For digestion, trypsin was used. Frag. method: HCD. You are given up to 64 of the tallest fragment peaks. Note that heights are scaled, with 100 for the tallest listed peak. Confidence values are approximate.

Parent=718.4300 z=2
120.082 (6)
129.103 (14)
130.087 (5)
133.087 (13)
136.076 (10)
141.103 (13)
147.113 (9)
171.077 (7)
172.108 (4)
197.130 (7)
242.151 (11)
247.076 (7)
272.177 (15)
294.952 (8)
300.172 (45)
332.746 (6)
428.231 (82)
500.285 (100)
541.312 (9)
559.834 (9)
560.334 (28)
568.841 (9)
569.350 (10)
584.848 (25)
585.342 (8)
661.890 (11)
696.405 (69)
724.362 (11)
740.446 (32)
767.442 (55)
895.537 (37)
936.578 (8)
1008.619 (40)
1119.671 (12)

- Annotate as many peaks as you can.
  129.103,y1-H2O
130.087,y1-NH3
147.113,y1
197.130,int(PV)
242.151,int(QL)
272.177,a2
300.172,b2
428.231,b3
500.285,y5
541.312,b4
560.334,y11-NH3 2+
568.841,y11 2+
661.890,y12 2+
696.405,y7
740.446,b6
767.442,y8
895.537,y9
936.578,b8
1008.619,y10
1119.671,y11-NH3

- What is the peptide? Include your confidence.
  - LWQLKAPVPAGQK (almost certain)